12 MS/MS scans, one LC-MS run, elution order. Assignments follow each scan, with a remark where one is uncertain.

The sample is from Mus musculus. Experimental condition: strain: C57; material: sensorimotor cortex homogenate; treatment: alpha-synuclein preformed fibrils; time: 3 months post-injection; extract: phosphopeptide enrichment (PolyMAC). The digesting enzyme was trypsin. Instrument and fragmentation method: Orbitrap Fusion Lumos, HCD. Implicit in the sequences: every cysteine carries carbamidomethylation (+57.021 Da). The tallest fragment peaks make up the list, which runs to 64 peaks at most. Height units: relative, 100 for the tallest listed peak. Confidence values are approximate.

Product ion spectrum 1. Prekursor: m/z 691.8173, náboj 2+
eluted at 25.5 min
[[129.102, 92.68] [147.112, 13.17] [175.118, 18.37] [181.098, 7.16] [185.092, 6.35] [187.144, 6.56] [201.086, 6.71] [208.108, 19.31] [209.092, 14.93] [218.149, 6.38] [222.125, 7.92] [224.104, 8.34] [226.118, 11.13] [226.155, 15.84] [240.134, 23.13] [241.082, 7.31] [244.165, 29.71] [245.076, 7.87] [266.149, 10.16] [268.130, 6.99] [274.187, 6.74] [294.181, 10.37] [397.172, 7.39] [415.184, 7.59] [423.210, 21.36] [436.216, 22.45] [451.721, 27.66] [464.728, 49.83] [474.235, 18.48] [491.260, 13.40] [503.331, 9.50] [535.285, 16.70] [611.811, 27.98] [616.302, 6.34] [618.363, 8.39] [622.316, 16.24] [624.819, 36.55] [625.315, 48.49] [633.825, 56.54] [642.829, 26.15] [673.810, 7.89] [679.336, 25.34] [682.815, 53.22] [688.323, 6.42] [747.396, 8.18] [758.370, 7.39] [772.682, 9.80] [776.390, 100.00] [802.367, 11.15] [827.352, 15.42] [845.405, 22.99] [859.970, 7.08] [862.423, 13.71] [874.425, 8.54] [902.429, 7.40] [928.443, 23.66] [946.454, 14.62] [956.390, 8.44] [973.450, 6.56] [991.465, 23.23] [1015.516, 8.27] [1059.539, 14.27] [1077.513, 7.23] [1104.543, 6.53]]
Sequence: QPLTS[Phospho]PGSVSSSR 99%
Monoisotopic mass: 1381.6239 Da
Source protein: Dematin (Dmtn, Q9WV69)
Organism: Mus musculus
Precursor neutral mass: 1381.620 Da
Fragment ions:
| m/z | ion |
|---|---|
| 175.118 | y1 |
| 436.216 | y4 |
| 535.285 | y5 |
| 622.316 | y6 |
| 679.336 | y7 |
| 776.390 | y8 |
| 226.118 | b2 |
| 758.370 | y8-H2O |
| 845.405 | y9-H3PO4 |
| 423.210 | y9-H3PO4 2+ |
| 946.454 | y10-H3PO4 |
| 1059.539 | y11-H3PO4 |
| 208.108 | b2-H2O |
| 209.092 | b2-NH3 |
| 642.829 | precursor-H3PO4 2+ |
| 682.815 | precursor-H2O 2+ |

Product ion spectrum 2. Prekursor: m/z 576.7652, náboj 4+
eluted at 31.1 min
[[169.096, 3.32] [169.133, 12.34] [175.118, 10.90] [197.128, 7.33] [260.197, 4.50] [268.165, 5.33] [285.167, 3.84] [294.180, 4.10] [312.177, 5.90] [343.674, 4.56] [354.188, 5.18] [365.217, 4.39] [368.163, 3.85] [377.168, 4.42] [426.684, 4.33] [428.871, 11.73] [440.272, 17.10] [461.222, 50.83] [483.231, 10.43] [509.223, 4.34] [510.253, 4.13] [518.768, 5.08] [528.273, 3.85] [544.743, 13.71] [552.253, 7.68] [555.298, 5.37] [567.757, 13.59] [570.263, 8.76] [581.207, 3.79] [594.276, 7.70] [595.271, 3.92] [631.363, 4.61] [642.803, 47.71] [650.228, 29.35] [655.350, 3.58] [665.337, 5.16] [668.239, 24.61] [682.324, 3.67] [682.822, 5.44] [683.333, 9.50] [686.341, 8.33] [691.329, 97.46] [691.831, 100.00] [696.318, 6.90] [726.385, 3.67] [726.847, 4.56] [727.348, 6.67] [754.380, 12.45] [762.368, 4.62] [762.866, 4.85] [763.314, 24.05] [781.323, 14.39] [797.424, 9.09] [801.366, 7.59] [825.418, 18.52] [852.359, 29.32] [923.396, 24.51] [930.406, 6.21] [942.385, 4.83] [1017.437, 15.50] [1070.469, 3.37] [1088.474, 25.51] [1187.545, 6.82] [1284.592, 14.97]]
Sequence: RQS[Phospho]ESIAAPPVASEDMDKHR 99%
Monoisotopic mass: 2303.0366 Da
Source protein: DmX-like protein 2 (Dmxl2, Q8BPN8)
Organism: Mus musculus
Precursor neutral mass: 2303.032 Da
Fragment ions:
| m/z | ion |
|---|---|
| 175.118 | y1 |
| 312.177 | y2 |
| 440.272 | y3 |
| 555.298 | y4 |
| 686.341 | y5 |
| 343.674 | y5 2+ |
| 801.366 | y6 |
| 930.406 | y7 |
| 1017.437 | y8 |
| 509.223 | y8 2+ |
| 1088.474 | y9 |
| 544.743 | y9 2+ |
| 1187.545 | y10 |
| 594.276 | y10 2+ |
| 1284.592 | y11 |
| 642.803 | y11 2+ |
| 428.871 | y11 3+ |
| 691.329 | y12 2+ |
| 461.222 | y12 3+ |
| 726.847 | y13 2+ |
| 762.368 | y14 2+ |
| 285.167 | b2 |
| 581.207 | b4 |
| 668.239 | b5 |
| 781.323 | b6 |
| 852.359 | b7 |
| 426.684 | b7 2+ |
| 923.396 | b8 |
| 1070.469 | y9-H2O |
| 682.324 | y12-H2O 2+ |
| 682.822 | y12-NH3 2+ |
| 354.188 | b3-H3PO4 |
| 483.231 | b4-H3PO4 |
| 570.263 | b5-H3PO4 |
| 650.228 | b5-H2O |
| 763.314 | b6-H2O |
| 754.380 | b7-H3PO4 |
| 825.418 | b8-H3PO4 |
| 169.096 | int. AP |
| 169.133 | int. PV-CO |
| 197.128 | int. PV |
| 268.165 | int. PVA |
| 294.180 | int. PPV |
| 365.217 | int. APPV |
| 691.831 | y12 2+ 13C |
| 727.348 | y13 2+ 13C |
| 762.866 | y14 2+ 13C |

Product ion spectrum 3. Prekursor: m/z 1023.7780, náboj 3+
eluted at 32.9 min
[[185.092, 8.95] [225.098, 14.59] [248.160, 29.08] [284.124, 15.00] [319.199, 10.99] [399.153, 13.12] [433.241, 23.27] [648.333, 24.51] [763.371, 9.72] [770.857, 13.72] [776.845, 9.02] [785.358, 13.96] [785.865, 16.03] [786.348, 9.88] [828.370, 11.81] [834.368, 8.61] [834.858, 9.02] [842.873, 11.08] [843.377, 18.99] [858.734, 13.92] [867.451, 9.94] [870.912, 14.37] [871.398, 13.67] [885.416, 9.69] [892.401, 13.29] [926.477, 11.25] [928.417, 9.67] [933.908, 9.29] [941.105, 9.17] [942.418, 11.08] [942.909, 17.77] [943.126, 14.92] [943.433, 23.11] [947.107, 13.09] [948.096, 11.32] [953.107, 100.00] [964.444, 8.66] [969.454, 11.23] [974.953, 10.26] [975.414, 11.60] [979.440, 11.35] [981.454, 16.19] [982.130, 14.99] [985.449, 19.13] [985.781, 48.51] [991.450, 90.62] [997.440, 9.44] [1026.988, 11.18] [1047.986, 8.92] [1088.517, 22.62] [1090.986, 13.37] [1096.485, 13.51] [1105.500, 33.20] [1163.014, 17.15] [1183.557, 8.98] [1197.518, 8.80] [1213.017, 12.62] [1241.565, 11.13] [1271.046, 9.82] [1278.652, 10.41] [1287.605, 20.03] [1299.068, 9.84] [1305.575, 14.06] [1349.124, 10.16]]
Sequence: DPADASGTRWAS[Phospho]SREDAGAPVEDSQGQTK 35% or DPADAS[Phospho]GTRWASSREDAGAPVEDSQGQTK 25% or DPADASGTRWASS[Phospho]REDAGAPVEDSQGQTK 20% or DPADASGT[Phospho]RWASSREDAGAPVEDSQGQTK 5%
Source protein: Secretogranin-1 (Chgb, P16014)
Organism: Mus musculus
Precursor neutral mass: 3068.312 Da
Fragment ions under the best match:
| m/z | ion |
|---|---|
| 248.160 | y2 |
| 433.241 | y4 |
| 648.333 | y6 |
| 763.371 | y7 |
| 892.401 | y8 |
| 991.450 | y9 |
| 1088.517 | y10 |
| 1287.605 | y13 |
| 284.124 | b3 |
| 399.153 | b4 |
| 871.398 | b9 |
| 1090.986 | y20-H2O 2+ |
| 1197.518 | b12-H3PO4 |
| 785.358 | b15-H3PO4 2+ |
| 842.873 | b16-H3PO4 2+ |
| 942.418 | b19-H3PO4 2+ |
| 185.092 | a2 |
| 785.865 | b15-H3PO4 2+ 13C |
| 843.377 | b16-H3PO4 2+ 13C |

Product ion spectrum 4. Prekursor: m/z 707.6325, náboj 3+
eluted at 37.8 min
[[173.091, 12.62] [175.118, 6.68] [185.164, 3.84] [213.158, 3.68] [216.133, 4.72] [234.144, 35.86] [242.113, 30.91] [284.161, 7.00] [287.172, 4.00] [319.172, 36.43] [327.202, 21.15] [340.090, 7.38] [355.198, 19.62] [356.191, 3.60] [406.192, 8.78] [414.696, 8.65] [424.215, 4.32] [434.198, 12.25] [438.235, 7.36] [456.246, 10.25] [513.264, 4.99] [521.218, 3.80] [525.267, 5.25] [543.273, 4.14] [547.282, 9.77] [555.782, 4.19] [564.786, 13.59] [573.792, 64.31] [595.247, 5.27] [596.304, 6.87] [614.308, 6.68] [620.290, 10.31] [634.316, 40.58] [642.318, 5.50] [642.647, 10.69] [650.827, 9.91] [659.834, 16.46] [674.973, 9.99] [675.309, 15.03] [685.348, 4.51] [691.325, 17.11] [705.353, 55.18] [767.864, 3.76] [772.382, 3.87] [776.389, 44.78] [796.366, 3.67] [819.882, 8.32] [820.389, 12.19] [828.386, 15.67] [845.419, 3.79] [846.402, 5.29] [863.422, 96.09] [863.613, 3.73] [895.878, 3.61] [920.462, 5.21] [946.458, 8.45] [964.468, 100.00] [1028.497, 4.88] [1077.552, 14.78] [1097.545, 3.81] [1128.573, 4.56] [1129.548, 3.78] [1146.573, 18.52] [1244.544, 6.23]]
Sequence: SAKS[Phospho]EES[Phospho]LTSLHAVDGDSK 50% or S[Phospho]AKSEES[Phospho]LTSLHAVDGDSK 15% or SAKS[Phospho]EESLT[Phospho]SLHAVDGDSK 5% or S[Phospho]AKS[Phospho]EESLTSLHAVDGDSK 5%
Precursor neutral mass: 2119.876 Da
Fragment ions under the best match:
| m/z | ion |
|---|---|
| 234.144 | y2 |
| 406.192 | y4 |
| 521.218 | y5 |
| 620.290 | y6 |
| 691.325 | y7 |
| 828.386 | y8 |
| 414.696 | y8 2+ |
| 1028.497 | y10 |
| 1129.548 | y11 |
| 287.172 | b3 |
| 216.133 | y2-H2O |
| 356.191 | b4-H3PO4 |
| 674.973 | precursor-H3PO4 3+ |
| 675.309 | precursor-H3PO4 3+ 13C |

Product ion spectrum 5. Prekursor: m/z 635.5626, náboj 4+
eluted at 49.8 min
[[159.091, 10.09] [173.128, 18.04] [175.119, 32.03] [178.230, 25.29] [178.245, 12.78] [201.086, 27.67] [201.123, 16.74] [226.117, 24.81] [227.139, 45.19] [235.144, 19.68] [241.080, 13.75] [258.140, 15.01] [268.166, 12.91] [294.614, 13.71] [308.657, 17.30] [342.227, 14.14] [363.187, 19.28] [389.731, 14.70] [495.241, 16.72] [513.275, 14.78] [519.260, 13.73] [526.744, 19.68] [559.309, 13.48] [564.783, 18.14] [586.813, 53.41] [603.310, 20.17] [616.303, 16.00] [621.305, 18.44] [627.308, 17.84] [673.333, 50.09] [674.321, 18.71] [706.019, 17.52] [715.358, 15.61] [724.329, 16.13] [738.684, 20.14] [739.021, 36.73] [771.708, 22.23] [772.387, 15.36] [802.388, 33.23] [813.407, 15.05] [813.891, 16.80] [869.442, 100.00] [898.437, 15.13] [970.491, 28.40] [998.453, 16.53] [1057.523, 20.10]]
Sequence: [Acetyl]-ALVTVSRS[Phospho]PPASGHSTPVGPTQDR 45% or [Acetyl]-ALVT[Phospho]VSRSPPASGHSTPVGPTQDR 20% or [Acetyl]-ALVTVS[Phospho]RSPPASGHSTPVGPTQDR 15% or [Acetyl]-ALVTVSRSPPAS[Phospho]GHSTPVGPTQDR 5%
Source protein: Protein phosphatase Slingshot homolog 3 (Ssh3, Q8K330)
Organism: Mus musculus
Precursor neutral mass: 2538.221 Da
Fragment ions under the best match:
| m/z | ion |
|---|---|
| 175.119 | y1 |
| 519.260 | y4 |
| 616.303 | y5 |
| 308.657 | y5 2+ |
| 673.333 | y6 |
| 772.387 | y7 |
| 869.442 | y8 |
| 970.491 | y9 |
| 1057.523 | y10 |
| 802.388 | y16 2+ |
| 738.684 | y21 3+ |
| 771.708 | y22 3+ |
| 227.139 | b2 |
| 674.321 | b20 3+ |
| 998.453 | y19-H2O 2+ |
| 173.128 | int. VT-CO |
| 201.123 | int. VT |
| 739.021 | y21 3+ 13C |

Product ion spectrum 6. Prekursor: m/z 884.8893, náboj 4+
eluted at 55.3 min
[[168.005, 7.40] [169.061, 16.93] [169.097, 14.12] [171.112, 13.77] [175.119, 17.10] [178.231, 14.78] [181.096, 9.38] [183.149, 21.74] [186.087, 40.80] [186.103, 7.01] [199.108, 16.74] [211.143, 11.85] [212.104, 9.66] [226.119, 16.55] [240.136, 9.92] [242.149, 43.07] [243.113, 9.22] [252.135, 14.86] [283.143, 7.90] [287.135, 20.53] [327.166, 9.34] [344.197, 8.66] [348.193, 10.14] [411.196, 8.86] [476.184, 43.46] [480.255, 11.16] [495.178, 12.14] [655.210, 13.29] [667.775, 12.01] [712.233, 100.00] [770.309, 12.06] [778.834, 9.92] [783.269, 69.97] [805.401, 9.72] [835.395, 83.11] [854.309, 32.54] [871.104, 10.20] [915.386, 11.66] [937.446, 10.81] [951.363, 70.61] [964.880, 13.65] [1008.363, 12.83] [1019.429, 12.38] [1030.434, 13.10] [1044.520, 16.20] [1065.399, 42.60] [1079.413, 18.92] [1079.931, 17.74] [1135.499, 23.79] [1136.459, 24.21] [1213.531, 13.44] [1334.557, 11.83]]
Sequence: LQLGTS[Phospho]QEGQGQTGSHGELLTPTAGGPAAGCCCR 25% or LQLGTSQEGQGQTGSHGELLT[Phospho]PTAGGPAAGCCCR 15% or LQLGTSQEGQGQTGS[Phospho]HGELLTPTAGGPAAGCCCR 15% or LQLGT[Phospho]SQEGQGQTGSHGELLTPTAGGPAAGCCCR 15%
Precursor neutral mass: 3535.528 Da
Fragment ions under the best match:
| m/z | ion |
|---|---|
| 175.119 | y1 |
| 495.178 | y3 |
| 655.210 | y4 |
| 712.233 | y5 |
| 783.269 | y6 |
| 854.309 | y7 |
| 951.363 | y8 |
| 476.184 | y8 2+ |
| 1008.363 | y9 |
| 1065.399 | y10 |
| 1136.459 | y11 |
| 1334.557 | y13 |
| 667.775 | y13 2+ |
| 242.149 | b2 |
| 169.097 | int. PA |
| 171.112 | int. LG |
| 181.096 | int. TP-H2O |
| 186.087 | int. GQ |
| 199.108 | int. TP |
| 212.104 | int. GGP |
| 226.119 | int. GPA |
| 240.136 | int. PAA |
| 287.135 | int. GQT |
| 327.166 | int. PTAG |

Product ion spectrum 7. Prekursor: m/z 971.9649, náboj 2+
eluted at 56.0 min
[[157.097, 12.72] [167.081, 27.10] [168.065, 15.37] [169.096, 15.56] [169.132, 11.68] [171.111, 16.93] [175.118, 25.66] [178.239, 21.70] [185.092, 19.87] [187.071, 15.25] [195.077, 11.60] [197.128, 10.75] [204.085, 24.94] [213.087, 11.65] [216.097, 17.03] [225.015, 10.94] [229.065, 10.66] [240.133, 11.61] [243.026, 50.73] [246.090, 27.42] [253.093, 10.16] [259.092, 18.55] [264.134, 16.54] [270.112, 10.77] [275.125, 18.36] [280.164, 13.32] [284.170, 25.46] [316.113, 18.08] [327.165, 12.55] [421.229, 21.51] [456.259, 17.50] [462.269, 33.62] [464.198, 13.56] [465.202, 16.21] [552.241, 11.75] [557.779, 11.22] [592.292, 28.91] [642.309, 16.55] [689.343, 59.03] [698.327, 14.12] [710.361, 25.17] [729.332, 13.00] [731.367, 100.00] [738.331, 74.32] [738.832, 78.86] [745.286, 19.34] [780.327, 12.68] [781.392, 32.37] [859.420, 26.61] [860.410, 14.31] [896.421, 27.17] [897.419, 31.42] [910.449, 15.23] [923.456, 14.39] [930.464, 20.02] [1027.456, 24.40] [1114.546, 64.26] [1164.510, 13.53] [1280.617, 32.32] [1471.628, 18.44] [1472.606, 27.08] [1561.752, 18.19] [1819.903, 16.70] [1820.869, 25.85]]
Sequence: VALPSPPS[Phospho]PSAQPGDSSLR 99%
Monoisotopic mass: 1941.9197 Da
Source protein: VPS10 domain-containing receptor SorCS1 (Sorcs1, Q9JLC4)
Organism: Mus musculus
Precursor neutral mass: 1941.915 Da
Fragment ions:
| m/z | ion |
|---|---|
| 175.118 | y1 |
| 462.269 | y4 |
| 731.367 | y7 |
| 859.420 | y8 |
| 930.464 | y9 |
| 1114.546 | y11 |
| 557.779 | y11 2+ |
| 738.331 | y14 2+ |
| 171.111 | b2 |
| 592.292 | y12-H3PO4 2+ |
| 1280.617 | y13-H3PO4 |
| 689.343 | y14-H3PO4 2+ |
| 729.332 | y14-H2O 2+ |
| 1561.752 | y16-H3PO4 |
| 781.392 | y16-H3PO4 2+ |
| 738.832 | y14 2+ 13C |

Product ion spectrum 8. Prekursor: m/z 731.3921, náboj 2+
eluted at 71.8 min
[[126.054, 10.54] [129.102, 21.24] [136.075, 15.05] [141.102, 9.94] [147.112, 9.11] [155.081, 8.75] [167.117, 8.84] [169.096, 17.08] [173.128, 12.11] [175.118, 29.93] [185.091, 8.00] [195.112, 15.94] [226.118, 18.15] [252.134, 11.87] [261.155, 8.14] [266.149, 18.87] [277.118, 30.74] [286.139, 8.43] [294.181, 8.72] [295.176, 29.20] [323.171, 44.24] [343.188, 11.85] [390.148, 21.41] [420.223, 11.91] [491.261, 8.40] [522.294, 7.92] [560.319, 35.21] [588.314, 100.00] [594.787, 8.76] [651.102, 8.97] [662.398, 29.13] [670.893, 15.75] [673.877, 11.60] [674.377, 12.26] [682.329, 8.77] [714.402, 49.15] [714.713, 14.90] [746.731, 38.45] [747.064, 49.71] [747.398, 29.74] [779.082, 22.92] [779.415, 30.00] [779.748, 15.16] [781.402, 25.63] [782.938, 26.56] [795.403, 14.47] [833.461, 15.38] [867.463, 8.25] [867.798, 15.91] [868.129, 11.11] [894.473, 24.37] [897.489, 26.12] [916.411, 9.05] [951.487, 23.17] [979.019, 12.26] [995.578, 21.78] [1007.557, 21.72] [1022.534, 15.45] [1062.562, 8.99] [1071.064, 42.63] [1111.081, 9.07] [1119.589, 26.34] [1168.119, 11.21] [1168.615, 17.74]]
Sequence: DPNKLVLCEVFK 90%
Monoisotopic mass: 1460.7697 Da
Source protein: Glutamine synthetase (Glul, P15105)
Organism: Mus musculus
Precursor neutral mass: 1460.770 Da
Fragment ions:
| m/z | ion |
|---|---|
| 147.112 | y1 |
| 294.181 | y2 |
| 522.294 | y4 |
| 682.329 | y5 |
| 795.403 | y6 |
| 894.473 | y7 |
| 1007.557 | y8 |
| 673.877 | y11 2+ |
| 1168.615 | b10 |
| 129.102 | y1-H2O |
| 185.091 | a2 |
| 674.377 | y11 2+ 13C |

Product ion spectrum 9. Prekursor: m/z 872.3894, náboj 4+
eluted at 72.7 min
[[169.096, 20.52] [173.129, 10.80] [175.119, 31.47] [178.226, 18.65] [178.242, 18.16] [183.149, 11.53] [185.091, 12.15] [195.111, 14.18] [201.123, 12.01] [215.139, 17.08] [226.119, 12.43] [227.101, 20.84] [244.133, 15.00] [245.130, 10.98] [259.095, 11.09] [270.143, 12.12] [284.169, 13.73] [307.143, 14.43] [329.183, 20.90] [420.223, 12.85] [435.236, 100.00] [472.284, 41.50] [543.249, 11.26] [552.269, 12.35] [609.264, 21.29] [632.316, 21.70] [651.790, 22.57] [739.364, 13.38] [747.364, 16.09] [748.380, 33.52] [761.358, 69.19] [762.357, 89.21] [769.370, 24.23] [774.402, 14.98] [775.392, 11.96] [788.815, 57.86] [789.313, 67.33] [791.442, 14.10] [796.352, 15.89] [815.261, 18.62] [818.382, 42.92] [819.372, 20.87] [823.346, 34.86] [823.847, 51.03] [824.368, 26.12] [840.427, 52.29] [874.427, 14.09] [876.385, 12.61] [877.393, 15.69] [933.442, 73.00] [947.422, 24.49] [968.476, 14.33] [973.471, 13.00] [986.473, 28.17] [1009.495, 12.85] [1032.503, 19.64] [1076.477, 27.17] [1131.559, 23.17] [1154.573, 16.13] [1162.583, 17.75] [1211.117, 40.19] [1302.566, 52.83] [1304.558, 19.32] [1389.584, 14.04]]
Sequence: RKIS[Phospho]SESFSSLSSDYLETSPEEEGECPLSR 15% or RKISSES[Phospho]FSSLSSDYLETSPEEEGECPLSR 15% or RKISS[Phospho]ESFSSLSSDYLETSPEEEGECPLSR 15% or RKISSESFS[Phospho]SLSSDYLETSPEEEGECPLSR 15%
Precursor neutral mass: 3485.528 Da
Fragment ions under the best match:
| m/z | ion |
|---|---|
| 175.119 | y1 |
| 472.284 | y4 |
| 632.316 | y5 |
| 761.358 | y6 |
| 818.382 | y7 |
| 947.422 | y8 |
| 1076.477 | y9 |
| 1302.566 | y11 |
| 651.790 | y11 2+ |
| 1389.584 | y12 |
| 796.352 | b14 2+ |
| 747.364 | b14-H3PO4 2+ |

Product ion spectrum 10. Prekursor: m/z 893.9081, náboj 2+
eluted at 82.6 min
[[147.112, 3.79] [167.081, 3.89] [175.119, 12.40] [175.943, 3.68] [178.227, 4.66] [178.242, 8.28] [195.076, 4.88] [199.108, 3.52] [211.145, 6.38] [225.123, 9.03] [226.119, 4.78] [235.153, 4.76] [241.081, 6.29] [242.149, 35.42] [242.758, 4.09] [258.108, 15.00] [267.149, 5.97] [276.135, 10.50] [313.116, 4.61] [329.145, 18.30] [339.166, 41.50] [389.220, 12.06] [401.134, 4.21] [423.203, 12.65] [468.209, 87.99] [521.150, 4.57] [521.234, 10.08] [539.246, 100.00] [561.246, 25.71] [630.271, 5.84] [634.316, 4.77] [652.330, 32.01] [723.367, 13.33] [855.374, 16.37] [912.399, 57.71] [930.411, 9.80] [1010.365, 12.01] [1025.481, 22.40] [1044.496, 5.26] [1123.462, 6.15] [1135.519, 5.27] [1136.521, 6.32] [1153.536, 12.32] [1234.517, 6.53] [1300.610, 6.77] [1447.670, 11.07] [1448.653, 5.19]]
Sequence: LQFFQIGPQS[Phospho]PCER 90%
Monoisotopic mass: 1785.7910 Da
Source protein: Ankyrin 3, epithelial (Ank3, A0A087WRP9)
Organism: Mus musculus
Precursor neutral mass: 1785.802 Da
Fragment ions:
| m/z | ion |
|---|---|
| 175.119 | y1 |
| 561.246 | y4 |
| 1010.365 | y8 |
| 1123.462 | y9 |
| 242.149 | b2 |
| 389.220 | b3 |
| 630.271 | y5-H3PO4 |
| 855.374 | y7-H3PO4 |
| 912.399 | y8-H3PO4 |
| 1025.481 | y9-H3PO4 |
| 1153.536 | y10-H3PO4 |
| 1300.610 | y11-H3PO4 |
| 1447.670 | y12-H3PO4 |
| 225.123 | b2-NH3 |
| 423.203 | int. QFF |

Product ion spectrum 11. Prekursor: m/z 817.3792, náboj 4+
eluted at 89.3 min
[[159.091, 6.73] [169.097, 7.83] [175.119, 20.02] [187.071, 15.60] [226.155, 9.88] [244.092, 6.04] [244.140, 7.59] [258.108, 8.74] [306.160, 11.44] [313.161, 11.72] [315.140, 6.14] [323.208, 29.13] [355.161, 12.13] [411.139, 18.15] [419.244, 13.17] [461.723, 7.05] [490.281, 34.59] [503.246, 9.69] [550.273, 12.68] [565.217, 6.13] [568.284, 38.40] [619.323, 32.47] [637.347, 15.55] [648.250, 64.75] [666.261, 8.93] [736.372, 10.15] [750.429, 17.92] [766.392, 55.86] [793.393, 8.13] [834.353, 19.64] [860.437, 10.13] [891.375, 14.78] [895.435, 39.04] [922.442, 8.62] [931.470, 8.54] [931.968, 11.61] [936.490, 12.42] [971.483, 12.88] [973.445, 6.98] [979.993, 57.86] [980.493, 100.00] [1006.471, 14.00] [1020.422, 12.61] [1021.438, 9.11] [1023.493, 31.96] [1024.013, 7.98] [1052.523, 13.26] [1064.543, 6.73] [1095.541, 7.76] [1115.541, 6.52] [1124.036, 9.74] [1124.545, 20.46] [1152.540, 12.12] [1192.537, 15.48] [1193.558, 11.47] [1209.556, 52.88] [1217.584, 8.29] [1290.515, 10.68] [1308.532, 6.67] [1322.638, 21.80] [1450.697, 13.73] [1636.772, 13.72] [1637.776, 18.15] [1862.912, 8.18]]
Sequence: SRS[Phospho]PGTPAGEGSGSPPKWQIGEQEFEALMR 98%
Monoisotopic mass: 3265.4863 Da
Source protein: Alpha-adducin (Add1, Q9QYC0)
Organism: Mus musculus
Precursor neutral mass: 3265.488 Da
Fragment ions:
| m/z | ion |
|---|---|
| 175.119 | y1 |
| 306.160 | y2 |
| 419.244 | y3 |
| 490.281 | y4 |
| 619.323 | y5 |
| 766.392 | y6 |
| 895.435 | y7 |
| 1023.493 | y8 |
| 1152.540 | y9 |
| 1209.556 | y10 |
| 1322.638 | y11 |
| 1450.697 | y12 |
| 1636.772 | y13 |
| 931.470 | y15 2+ |
| 979.993 | y16 2+ |
| 1095.541 | y19 2+ |
| 1124.036 | y20 2+ |
| 244.140 | b2 |
| 411.139 | b3 |
| 565.217 | b5 |
| 666.261 | b6 |
| 834.353 | b8 |
| 891.375 | b9 |
| 1020.422 | b10 |
| 1308.532 | b14 |
| 1006.471 | y8-NH3 |
| 503.246 | y8-H2O 2+ |
| 1192.537 | y10-NH3 |
| 971.483 | y16-NH3 2+ |
| 1115.541 | y20-NH3 2+ |
| 313.161 | b3-H3PO4 |
| 568.284 | b6-H3PO4 |
| 648.250 | b6-H2O |
| 736.372 | b8-H3PO4 |
| 793.393 | b9-H3PO4 |
| 922.442 | b10-H3PO4 |
| 461.723 | b10-H3PO4 2+ |
| 1290.515 | b14-H2O |
| 980.493 | b20-H3PO4 2+ |
| 169.097 | int. PA |
| 187.071 | int. GE |
| 226.155 | int. PK |
| 244.092 | int. GEG |
| 258.108 | int. EQ |
| 323.208 | int. PPK |
| 355.161 | int. PAGE |
| 637.347 | int. PPKWQ |
| 750.429 | int. PPKWQI |
| 159.091 | imm W |
| 931.968 | y15 2+ 13C |
| 1124.545 | y20 2+ 13C |
| 1637.776 | y13 13C |

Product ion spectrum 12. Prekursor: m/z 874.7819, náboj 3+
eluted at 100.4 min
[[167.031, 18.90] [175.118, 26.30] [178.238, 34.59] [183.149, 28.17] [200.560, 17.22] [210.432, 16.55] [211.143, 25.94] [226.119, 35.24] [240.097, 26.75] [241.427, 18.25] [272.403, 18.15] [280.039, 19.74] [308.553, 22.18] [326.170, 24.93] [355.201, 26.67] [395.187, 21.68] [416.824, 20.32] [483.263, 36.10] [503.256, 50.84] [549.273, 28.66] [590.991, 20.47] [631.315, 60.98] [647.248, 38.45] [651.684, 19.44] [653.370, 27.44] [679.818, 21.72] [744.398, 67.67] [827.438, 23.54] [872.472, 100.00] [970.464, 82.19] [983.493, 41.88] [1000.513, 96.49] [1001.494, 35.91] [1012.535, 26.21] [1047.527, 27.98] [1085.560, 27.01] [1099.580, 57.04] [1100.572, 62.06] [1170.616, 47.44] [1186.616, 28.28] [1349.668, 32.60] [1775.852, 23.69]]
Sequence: GPS[Phospho]PLDPLLPSVAQAVQQLQAQER 90%
Monoisotopic mass: 2621.3214 Da
Source protein: UPF0500 protein C1orf216 homolog (Q8BP99)
Organism: Mus musculus
Precursor neutral mass: 2621.324 Da
Fragment ions:
| m/z | ion |
|---|---|
| 175.118 | y1 |
| 503.256 | y4 |
| 631.315 | y5 |
| 744.398 | y6 |
| 1000.513 | y8 |
| 1099.580 | y9 |
| 1170.616 | y10 |
| 647.248 | b6 |
| 970.464 | b9 |
| 983.493 | y8-NH3 |
| 549.273 | b6-H3PO4 |
| 183.149 | int. PL-CO |
| 211.143 | int. PL |
| 326.170 | int. PLD |